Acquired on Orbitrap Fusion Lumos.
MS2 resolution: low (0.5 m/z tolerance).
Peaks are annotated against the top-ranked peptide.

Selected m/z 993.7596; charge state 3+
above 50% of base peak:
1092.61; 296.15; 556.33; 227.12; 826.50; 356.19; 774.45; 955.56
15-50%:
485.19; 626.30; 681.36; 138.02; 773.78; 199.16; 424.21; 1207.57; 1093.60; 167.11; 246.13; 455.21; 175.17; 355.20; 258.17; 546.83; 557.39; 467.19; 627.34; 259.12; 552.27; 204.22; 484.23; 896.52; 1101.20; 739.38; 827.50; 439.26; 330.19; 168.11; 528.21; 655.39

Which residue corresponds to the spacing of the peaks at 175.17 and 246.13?
For a gap of 70.96, the match is alanine (A), with residue mass 71.04.

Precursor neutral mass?
Using (m/z − 1.00728) × 3, the mass is 2978.257 Da.

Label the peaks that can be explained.
175.17 [y1]; 246.13 [y2]; 296.15 [b3]; 424.21 [b5-H3PO4]; 484.23 [y13 3+]; 546.83 [y10 2+]; 552.27 [b6-H3PO4 or y5-NH3]; 626.30 [y6]; 681.36 [b7-H3PO4]; 739.38 [y7]; 773.78 [y14 2+]; 826.50 [y8]; 827.50 [y8 13C]; 955.56 [y9]; 1092.61 [y10]; 1093.60 [y10 13C]; 1101.20 [y20 2+]; 1207.57 [y11]

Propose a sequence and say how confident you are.
1) AGS[+79.9663]PEQEPEEEAVPELDHESIGGHEAR (prob. 99%)

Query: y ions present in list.
y1, y2, y6, y7, y8, y9, y10, y11, y13, y14 and y20.

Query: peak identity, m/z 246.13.
Ion: y2. m/z: 246.13. Corresponds to the last 2 residues (AR), charge 1+.